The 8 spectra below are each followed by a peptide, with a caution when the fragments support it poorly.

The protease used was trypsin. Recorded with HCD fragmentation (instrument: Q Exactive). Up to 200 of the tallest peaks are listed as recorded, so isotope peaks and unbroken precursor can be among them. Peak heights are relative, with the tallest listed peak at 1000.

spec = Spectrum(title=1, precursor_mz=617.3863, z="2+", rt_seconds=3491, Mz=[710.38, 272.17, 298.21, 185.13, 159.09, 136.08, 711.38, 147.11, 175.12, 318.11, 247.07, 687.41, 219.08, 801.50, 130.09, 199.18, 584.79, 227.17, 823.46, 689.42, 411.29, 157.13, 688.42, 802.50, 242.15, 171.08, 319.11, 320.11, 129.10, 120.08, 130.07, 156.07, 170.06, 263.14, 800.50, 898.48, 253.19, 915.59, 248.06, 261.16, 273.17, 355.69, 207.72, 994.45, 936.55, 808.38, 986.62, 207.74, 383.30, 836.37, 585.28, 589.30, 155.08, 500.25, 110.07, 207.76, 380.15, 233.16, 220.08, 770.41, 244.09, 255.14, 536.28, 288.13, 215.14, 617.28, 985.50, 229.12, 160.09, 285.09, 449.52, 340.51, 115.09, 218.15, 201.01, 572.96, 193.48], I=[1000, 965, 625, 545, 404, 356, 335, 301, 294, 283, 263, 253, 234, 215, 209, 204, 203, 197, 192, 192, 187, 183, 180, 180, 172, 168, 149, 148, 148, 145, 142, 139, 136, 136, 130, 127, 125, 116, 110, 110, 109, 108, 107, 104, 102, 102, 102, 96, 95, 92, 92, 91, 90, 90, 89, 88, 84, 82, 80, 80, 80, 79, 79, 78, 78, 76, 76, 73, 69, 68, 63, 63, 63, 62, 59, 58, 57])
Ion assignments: y1-H2O at 129.10 | y1-NH3 at 130.09 | y1 at 147.11 | a2 at 157.13 | b2 at 185.13 | y2 at 218.15 | b3 at 298.21 | y7(2+) at 355.69 | a4 at 383.30 | b4 at 411.29 | y5 at 500.25 | y7 at 710.38 | y7 M+1 at 711.38 | y8 at 823.46 | y9 at 936.55
Peptide call: IALLLPLN[Ammonia-loss]GQAK (about even) / IALLLPLNGQ[Ammonia-loss]AK (less likely)
The doubt is over which residue is modified.

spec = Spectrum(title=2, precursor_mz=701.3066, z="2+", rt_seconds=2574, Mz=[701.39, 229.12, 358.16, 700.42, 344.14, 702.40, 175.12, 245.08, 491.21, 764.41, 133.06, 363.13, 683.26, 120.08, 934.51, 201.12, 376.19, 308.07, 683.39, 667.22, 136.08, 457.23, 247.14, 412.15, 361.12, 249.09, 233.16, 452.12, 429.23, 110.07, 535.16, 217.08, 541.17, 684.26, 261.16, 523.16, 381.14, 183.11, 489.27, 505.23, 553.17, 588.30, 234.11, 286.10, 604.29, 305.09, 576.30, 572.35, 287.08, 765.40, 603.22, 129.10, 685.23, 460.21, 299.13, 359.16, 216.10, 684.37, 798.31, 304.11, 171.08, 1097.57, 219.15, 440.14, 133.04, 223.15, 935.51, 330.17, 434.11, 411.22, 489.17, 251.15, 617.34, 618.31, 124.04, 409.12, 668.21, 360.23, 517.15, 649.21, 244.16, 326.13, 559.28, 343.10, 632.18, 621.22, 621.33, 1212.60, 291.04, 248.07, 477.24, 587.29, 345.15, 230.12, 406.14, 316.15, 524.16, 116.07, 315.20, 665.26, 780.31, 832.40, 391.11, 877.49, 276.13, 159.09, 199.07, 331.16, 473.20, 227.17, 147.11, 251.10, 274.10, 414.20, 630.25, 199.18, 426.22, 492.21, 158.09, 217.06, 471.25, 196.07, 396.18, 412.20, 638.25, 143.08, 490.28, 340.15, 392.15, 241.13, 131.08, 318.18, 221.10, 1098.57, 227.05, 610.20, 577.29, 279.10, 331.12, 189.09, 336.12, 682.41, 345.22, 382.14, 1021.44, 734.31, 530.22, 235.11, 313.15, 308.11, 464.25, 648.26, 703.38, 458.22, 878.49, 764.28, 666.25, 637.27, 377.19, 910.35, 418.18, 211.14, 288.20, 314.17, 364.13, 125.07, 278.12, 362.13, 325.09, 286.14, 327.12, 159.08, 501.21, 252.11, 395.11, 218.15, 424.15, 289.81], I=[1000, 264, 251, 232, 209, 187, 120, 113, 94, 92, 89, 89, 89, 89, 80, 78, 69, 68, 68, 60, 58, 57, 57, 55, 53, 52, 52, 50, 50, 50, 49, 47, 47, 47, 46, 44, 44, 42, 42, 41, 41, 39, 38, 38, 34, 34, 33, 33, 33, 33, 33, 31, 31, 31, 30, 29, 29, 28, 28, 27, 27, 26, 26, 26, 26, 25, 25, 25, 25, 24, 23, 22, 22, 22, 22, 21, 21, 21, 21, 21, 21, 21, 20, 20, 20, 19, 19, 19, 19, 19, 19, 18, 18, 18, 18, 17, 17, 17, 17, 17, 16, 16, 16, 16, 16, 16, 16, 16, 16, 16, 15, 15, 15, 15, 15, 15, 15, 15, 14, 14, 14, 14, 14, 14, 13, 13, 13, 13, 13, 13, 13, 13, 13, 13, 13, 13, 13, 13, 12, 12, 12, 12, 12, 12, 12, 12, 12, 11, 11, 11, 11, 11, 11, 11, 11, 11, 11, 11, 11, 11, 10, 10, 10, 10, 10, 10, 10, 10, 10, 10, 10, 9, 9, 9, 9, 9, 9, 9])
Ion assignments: Imm-F at 120.08 | Imm-C(cam) at 133.04 | y1 at 133.06 | a2 at 201.12 | y2-H2O at 216.10 | y2-NH3 at 217.08 | b2 at 229.12 | b2 M+1 at 230.12 | y2 at 234.11 | y2 M+1 at 235.11 | internal GSC[Carbamidomethyl]-H2O at 287.08 | internal GSC[Carbamidomethyl] at 305.09 | internal DEV-H2O at 326.13 | a3 at 330.17 | b3-H2O at 340.15 | internal DEV at 344.14 | b3 at 358.16 | b3 M+1 at 359.16 | internal VFI at 360.23 | y3-H2O at 363.13 | internal EVF at 376.19 | y3 at 381.14 | y3 M+1 at 382.14 | internal C[Carbamidomethyl]M[Oxidation]T-H2O at 391.11 | internal C[Carbamidomethyl]M[Oxidation]T at 409.12 | internal IGSC[Carbamidomethyl] at 418.18 | a4 at 429.23 | internal GSC[Carbamidomethyl]M[Oxidation] at 452.12 | b4 at 457.23 | internal EVFI at 489.27 | internal EVFI M+1 at 490.28 | internal DEVF at 491.21 | internal DEVF M+1 at 492.21 | y4-H2O at 523.16 | y4 at 541.17 | a5 at 576.30 | b5 at 604.29 | y5-H2O at 610.20 | y6-H2O at 667.22 | y6 at 685.23 | y7-CH4SO at 734.31 | y7 at 798.31
Peptide call: IDEVFIGSC[Carbamidomethyl]M[Oxidation]TN (almost certain)
Molecular formula: C58H92N14O22S2 | Calculated mass: 1400.5952 Da | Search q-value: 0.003

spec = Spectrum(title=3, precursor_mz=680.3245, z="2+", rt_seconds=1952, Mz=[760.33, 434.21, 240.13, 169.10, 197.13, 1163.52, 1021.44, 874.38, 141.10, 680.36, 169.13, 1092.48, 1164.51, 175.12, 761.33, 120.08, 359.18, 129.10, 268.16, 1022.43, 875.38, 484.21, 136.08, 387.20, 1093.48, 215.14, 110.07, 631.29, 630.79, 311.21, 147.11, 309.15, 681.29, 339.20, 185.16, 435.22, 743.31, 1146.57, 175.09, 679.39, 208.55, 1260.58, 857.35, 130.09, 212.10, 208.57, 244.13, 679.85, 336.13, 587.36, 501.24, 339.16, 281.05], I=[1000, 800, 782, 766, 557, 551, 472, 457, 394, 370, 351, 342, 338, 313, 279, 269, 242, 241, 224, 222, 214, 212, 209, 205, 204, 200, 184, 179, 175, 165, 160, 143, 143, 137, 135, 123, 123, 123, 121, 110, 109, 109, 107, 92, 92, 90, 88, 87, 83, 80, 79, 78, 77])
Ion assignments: Imm-F at 120.08 | internal PA-CO at 141.10 | internal PA at 169.10 | a2 at 169.13 | y1 at 175.12 | b2 at 197.13 | internal NP at 212.10 | internal PAA at 240.13 | b3 at 268.16 | a4 at 311.21 | b4 at 339.20 | y2-H2O at 359.18 | y3 at 434.21 | y3 M+1 at 435.22 | y11(2+) at 630.79 | y11(2+) M+1 at 631.29 | y6-NH3 at 743.31 | y6 at 760.33 | y6 M+1 at 761.33 | y7-NH3 at 857.35 | y7 at 874.38 | y7 M+1 at 875.38 | y8 at 1021.44 | y9 at 1092.48 | y9 M+1 at 1093.48 | y10 at 1163.52 | y11 at 1260.58
Peptide call: VPAAFNPNDGW[Oxidation]R (more likely than not)

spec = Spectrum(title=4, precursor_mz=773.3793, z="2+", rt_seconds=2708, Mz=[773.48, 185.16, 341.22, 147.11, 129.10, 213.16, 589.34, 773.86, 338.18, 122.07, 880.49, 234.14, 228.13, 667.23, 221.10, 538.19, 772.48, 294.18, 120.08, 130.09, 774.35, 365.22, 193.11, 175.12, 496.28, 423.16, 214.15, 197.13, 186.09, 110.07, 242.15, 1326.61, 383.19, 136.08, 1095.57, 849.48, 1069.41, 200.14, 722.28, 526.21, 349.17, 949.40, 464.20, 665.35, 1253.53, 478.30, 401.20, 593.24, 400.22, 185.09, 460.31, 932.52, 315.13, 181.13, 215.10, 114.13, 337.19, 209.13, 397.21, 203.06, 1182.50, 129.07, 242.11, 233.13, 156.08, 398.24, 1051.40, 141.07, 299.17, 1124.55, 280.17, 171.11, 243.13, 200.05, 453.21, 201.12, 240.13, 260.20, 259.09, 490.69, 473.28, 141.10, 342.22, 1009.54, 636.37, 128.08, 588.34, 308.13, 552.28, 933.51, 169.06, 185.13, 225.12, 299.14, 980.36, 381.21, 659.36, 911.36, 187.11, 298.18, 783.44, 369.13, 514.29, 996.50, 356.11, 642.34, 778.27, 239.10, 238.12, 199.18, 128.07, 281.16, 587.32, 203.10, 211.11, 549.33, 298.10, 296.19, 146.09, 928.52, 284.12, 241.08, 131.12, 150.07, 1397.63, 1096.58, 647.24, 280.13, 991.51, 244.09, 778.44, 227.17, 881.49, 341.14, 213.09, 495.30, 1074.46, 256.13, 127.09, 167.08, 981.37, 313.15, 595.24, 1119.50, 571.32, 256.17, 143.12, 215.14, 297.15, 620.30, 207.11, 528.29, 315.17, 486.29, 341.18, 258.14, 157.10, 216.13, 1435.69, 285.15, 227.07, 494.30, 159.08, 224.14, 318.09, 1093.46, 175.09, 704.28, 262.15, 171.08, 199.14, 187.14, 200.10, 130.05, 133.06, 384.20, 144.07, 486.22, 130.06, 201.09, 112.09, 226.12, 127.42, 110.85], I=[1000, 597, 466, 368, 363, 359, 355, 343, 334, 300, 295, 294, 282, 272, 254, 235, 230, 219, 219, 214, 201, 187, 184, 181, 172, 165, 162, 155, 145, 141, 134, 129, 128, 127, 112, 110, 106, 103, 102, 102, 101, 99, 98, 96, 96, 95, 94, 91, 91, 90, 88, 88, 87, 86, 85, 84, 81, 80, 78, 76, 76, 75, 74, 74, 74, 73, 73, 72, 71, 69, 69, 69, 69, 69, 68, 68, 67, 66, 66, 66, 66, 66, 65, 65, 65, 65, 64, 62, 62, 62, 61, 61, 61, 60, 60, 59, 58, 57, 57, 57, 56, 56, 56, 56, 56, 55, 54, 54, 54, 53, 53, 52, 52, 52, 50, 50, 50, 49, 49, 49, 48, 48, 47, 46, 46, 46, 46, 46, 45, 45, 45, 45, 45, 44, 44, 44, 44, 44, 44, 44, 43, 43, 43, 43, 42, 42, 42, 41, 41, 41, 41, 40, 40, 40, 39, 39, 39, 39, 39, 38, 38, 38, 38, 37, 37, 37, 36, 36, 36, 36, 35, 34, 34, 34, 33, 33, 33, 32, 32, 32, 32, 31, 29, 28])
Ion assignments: Imm-R-NH3 at 112.09 | Imm-Y at 136.08 | b2-NH3 at 169.06 | y1 at 175.12 | b2 at 186.09 | b3-NH3 at 298.10 | b3 at 315.13 | y2 at 338.18 | b4-NH3 at 369.13 | y6-NH3(2+) at 381.21 | y3 at 453.21 | y4 at 552.28 | y5 at 665.35 | y6 at 778.44 | y7 at 849.48 | y8-CH4SO at 932.52 | y8-CH4SO M+1 at 933.51 | y8 at 996.50
Peptide call: ANEAYM[Oxidation]ALLVDYR picked at isotope +1 (highly likely)
Molecular formula: C68H105N17O22S | Calculated mass: 1543.7341 Da | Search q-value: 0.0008

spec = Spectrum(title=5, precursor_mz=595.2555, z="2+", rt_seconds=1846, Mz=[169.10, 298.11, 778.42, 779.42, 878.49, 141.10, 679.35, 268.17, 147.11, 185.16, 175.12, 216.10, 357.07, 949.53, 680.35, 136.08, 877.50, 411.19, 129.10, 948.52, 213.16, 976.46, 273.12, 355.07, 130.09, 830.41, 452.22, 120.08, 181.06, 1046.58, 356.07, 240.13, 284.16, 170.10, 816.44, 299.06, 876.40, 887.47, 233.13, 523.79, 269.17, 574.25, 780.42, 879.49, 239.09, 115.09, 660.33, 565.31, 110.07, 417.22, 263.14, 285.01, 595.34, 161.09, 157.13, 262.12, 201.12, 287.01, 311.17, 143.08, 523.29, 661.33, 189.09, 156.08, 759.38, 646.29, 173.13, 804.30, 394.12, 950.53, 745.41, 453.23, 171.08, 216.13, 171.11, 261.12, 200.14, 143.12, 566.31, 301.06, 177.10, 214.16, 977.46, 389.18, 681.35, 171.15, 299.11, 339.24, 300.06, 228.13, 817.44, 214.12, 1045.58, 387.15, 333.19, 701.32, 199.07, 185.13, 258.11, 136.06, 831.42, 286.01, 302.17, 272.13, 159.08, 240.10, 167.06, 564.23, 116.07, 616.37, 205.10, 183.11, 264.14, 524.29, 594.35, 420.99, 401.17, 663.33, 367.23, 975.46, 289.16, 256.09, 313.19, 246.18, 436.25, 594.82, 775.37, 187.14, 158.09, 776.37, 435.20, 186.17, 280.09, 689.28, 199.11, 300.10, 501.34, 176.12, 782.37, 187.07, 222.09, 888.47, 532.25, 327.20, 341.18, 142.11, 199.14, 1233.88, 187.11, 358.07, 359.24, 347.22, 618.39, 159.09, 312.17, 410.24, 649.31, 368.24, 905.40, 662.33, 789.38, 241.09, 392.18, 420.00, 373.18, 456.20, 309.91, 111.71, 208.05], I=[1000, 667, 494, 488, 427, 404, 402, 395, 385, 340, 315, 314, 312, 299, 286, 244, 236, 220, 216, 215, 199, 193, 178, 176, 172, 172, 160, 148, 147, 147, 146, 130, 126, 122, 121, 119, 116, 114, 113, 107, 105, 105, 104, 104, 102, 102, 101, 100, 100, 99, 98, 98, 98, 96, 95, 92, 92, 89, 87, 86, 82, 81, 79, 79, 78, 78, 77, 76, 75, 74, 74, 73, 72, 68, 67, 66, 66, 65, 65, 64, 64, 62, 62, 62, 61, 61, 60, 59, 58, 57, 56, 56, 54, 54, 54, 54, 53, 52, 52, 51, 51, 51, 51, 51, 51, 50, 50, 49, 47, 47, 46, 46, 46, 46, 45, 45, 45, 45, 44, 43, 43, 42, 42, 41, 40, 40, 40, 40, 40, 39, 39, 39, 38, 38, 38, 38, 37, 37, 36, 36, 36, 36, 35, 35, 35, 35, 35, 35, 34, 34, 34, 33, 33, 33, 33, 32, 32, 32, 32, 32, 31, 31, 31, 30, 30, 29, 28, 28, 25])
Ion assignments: y1-H2O at 129.10 | y1-NH3 at 130.09 | Imm-Y at 136.08 | y1 at 147.11 | b2-NH3 at 199.07 | b2 at 216.10 | b3-NH3 at 256.09 | b3 at 273.12 | y2-H2O at 280.09 | y2 at 298.11 | y2 M+1 at 299.11 | y3 at 411.19 | y4 at 574.25 | y5 at 689.28 | y6 at 804.30
Peptide call: SQGLDDYIC[Trioxidation]K (highly likely)
Molecular formula: C48H76N12O21S | Calculated mass: 1188.4969 Da | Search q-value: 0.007

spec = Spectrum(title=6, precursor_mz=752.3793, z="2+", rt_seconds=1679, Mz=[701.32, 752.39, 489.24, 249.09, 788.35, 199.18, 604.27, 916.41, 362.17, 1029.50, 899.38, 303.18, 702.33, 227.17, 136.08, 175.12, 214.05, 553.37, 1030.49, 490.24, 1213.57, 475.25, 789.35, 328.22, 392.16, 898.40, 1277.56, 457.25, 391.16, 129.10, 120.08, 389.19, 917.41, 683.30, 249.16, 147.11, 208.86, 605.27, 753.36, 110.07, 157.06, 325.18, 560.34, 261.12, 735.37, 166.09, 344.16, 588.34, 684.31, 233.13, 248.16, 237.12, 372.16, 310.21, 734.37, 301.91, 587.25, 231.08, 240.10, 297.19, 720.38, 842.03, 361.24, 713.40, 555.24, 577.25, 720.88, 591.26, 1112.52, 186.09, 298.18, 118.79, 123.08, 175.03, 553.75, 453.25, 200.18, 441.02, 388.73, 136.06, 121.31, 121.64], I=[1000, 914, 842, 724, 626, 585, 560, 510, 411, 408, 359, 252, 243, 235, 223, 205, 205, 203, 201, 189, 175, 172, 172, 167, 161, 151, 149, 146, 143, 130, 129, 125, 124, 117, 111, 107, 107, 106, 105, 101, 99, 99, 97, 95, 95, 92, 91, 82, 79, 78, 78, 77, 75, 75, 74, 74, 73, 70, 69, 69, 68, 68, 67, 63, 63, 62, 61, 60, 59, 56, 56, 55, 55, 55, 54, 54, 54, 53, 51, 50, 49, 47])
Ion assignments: y1 at 175.12 | a2 at 199.18 | a2 M+1 at 200.18 | b2 at 227.17 | internal TM[Oxidation]-H2O at 231.08 | internal M[Oxidation]L-CO at 233.13 | internal TM[Oxidation] at 249.09 | internal M[Oxidation]L at 261.12 | y2 at 303.18 | b3-H2O at 310.21 | b3 at 328.22 | internal ITM[Oxidation]-H2O at 344.16 | internal ITM[Oxidation] at 362.17 | internal M[Oxidation]LQ at 389.19 | b4-H2O at 457.25 | b4 at 475.25 | y4 at 489.24 | a5 at 560.34 | y5-NH3 at 587.25 | b5 at 588.34 | y5 at 604.27 | y5 M+1 at 605.27 | y6-H2O at 683.30 | y6-H2O M+1 at 684.31 | y6 at 701.32 | y6 M+1 at 702.33 | prec-CH4SO(2+) at 720.38 | prec-CH4SO(2+) M+1 at 720.88 | y7 at 788.35 | y7 M+1 at 789.35 | y8-H2O at 898.40 | y8-NH3 at 899.38 | y8 at 916.41 | y8 M+1 at 917.41 | y9 at 1029.50 | y11-CH4SO at 1213.57
Peptide call: LITM[Oxidation]LQSPN[Deamidated]GEQR (almost certain)
Molecular formula: C62H106N18O23S | Calculated mass: 1502.7399 Da | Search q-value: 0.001

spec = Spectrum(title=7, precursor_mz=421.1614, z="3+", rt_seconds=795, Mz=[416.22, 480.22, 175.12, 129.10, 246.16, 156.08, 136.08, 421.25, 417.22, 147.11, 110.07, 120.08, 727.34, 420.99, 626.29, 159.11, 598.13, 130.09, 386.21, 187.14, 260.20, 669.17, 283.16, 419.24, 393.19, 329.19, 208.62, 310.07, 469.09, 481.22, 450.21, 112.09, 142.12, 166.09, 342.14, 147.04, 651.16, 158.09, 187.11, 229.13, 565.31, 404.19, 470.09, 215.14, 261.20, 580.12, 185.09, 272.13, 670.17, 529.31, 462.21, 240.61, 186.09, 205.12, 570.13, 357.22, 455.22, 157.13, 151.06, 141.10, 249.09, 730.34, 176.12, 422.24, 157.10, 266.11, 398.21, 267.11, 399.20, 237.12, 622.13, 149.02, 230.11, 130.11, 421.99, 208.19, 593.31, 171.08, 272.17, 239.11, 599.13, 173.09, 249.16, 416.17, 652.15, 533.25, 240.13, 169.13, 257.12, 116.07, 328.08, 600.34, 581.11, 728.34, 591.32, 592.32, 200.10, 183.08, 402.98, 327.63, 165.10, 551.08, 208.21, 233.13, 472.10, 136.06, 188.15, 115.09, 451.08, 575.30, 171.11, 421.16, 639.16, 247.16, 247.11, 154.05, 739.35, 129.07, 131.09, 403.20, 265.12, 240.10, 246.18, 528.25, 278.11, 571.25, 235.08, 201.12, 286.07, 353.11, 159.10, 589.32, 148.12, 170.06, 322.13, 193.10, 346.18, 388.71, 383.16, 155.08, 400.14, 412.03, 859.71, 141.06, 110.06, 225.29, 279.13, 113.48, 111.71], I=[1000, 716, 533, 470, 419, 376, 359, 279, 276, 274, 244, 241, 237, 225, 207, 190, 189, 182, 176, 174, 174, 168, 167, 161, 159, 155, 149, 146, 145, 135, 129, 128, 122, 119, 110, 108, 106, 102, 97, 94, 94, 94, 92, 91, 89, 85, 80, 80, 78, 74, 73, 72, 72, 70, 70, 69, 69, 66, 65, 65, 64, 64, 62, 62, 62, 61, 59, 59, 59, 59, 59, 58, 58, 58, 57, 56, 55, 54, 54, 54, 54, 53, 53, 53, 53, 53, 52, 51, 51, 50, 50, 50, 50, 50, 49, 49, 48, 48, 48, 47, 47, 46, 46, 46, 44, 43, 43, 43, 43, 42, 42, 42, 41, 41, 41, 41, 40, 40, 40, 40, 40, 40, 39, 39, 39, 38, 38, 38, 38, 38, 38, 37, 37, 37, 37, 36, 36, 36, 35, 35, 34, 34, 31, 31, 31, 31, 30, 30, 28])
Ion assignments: Imm-R-NH3 at 112.09 | y1-NH3 at 158.09 | a2 at 159.11 | y1 at 175.12 | y1 M+1 at 176.12 | b2 at 187.11 | y4-CH4SO(2+) at 208.62 | y2-NH3 at 229.13 | y4(2+) at 240.61 | y2 at 246.16 | y2 M+1 at 247.16 | y3-CH4SO at 329.19 | y3 at 393.19 | internal ND[Cation:Fe]E at 412.03 | y4-CH4SO at 416.22 | prec(3+) at 421.16 | b4-H2O at 451.08 | y4-H2O at 462.21 | b4 at 469.09 | b4 M+1 at 470.09 | y4 at 480.22 | y4 M+1 at 481.22 | y5-CH4SO at 529.31 | a5 at 570.13 | y5-H2O at 575.30 | b5-H2O at 580.12 | b5-NH3 at 581.11 | y5 at 593.31 | b5 at 598.13 | b5 M+1 at 599.13 | y6-CH4SO at 600.34 | b6-H2O at 651.16 | b6-NH3 at 652.15 | b6 at 669.17 | b6 M+1 at 670.17
Peptide call: VSNDEAISM[Oxidation]AR with an iron(III) ion in place of three protons (+52.911 Da); the site is not settled (highly likely)

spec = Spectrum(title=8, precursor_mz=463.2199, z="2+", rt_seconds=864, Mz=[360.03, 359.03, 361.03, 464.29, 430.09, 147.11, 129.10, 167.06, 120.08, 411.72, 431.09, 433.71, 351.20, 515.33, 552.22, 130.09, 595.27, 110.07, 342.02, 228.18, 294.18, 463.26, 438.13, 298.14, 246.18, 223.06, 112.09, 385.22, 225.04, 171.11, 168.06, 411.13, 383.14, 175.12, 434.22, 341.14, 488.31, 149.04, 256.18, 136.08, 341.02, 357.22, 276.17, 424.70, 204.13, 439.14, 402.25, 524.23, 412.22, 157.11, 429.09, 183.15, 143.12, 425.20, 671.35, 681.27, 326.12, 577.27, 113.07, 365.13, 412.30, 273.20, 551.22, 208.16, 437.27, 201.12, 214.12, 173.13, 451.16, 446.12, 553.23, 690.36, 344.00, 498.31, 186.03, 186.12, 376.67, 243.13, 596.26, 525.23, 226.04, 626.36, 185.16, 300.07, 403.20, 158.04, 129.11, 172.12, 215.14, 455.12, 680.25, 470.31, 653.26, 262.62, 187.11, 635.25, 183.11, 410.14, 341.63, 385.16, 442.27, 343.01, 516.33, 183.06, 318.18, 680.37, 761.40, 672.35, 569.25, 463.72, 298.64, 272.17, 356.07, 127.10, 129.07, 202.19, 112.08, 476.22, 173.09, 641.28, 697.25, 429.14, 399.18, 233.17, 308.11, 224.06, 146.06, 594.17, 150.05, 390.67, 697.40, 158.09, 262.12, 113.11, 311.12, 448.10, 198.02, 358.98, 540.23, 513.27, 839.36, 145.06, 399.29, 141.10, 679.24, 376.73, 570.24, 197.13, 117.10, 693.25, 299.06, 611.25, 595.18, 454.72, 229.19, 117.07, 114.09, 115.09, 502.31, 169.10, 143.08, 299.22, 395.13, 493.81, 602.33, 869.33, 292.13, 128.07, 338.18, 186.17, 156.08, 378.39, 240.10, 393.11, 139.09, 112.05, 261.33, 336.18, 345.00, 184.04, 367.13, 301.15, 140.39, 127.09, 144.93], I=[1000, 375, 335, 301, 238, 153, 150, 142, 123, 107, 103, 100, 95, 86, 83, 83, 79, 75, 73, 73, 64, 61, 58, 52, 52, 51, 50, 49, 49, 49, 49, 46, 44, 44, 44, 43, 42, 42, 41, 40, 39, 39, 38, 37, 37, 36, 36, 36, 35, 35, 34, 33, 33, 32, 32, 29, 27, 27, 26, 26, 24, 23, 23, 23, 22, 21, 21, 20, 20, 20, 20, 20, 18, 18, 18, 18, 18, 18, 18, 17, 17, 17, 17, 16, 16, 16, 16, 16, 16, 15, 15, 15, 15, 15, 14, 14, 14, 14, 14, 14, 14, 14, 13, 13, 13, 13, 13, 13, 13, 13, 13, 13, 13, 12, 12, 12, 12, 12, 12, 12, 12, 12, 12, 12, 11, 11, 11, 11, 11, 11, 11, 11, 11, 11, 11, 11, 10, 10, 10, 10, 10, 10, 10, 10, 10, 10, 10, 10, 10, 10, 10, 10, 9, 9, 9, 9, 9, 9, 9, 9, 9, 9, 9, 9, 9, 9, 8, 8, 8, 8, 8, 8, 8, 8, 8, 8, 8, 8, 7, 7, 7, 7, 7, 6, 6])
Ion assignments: Imm-R-NH3 at 112.09 | y1-H2O at 129.10 | a1 at 129.11 | y1-NH3 at 130.09 | y1 at 147.11 | a2 at 228.18 | a2 M+1 at 229.19 | y2 at 246.18 | b2 at 256.18 | a3 at 410.14 | b3 at 438.13 | b3 M+1 at 439.14 | y4 at 488.31 | b4 at 551.22
Peptide call: RVEIEVK + an iron(III) ion in place of three protons (+52.911 Da) (site open) (about even)